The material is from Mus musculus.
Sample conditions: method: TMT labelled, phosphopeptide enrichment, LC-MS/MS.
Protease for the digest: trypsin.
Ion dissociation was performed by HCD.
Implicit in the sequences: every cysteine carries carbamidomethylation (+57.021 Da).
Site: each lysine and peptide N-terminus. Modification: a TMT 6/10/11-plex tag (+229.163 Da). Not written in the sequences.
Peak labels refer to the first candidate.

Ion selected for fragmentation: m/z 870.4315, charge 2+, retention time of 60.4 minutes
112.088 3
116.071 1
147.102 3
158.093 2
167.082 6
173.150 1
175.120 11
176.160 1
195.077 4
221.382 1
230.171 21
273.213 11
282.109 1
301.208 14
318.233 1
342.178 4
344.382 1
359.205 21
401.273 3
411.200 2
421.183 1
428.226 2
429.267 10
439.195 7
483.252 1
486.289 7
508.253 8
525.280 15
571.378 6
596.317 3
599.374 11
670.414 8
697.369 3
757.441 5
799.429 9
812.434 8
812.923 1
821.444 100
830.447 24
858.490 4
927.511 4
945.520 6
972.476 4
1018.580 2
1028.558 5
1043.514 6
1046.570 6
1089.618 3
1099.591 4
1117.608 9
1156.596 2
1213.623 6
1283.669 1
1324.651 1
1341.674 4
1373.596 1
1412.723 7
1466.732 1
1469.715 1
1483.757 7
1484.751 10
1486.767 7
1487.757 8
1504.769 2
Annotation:
parent-H3PO4^2	821.444
intact tag	230.171
y(3)	359.205
y(5)-H3PO4	525.280
b(1)	301.208
a(1)	273.213
b(4)	599.374
y(1)	175.120
b(2)	429.267
b(10)	1117.608
b(5)	670.414
b(3)	486.289
y(11)-H3PO4	1043.514
a(4)	571.378
y(13)-H3PO4	1213.623
b(9)	1046.570
b(8)	945.520
b(9)-H2O	1028.558
b(6)	757.441
y(3)-NH3	342.178
b(10)-H2O	1099.591
y(14)-H3PO4	1341.674
b(7)	858.490
y(10)-H3PO4	972.476
b(8)-H2O	927.511
a(2)	401.273
a(10)	1089.618
y(6)-H3PO4	596.317
immonium R-NH3	112.088
y(7)-H3PO4	697.369
y(12)-H3PO4	1156.596
y(4)-H3PO4	428.226
y(1)-NH3	158.093
a(9)	1018.580
Best candidate: AQGLASTSTAPS[Phospho]PSR - confident
PTMs: phosphorylation on S12
Molecular formula: C66[13C]4H120N20[15N]O28P
Theoretical neutral mass: 1738.8454 Da
Bond coverage: 12 of 14
Source protein: AN1-type zinc finger protein 2B (Zfand2b, Q91X58)
Location: 152-166
Species: Mus musculus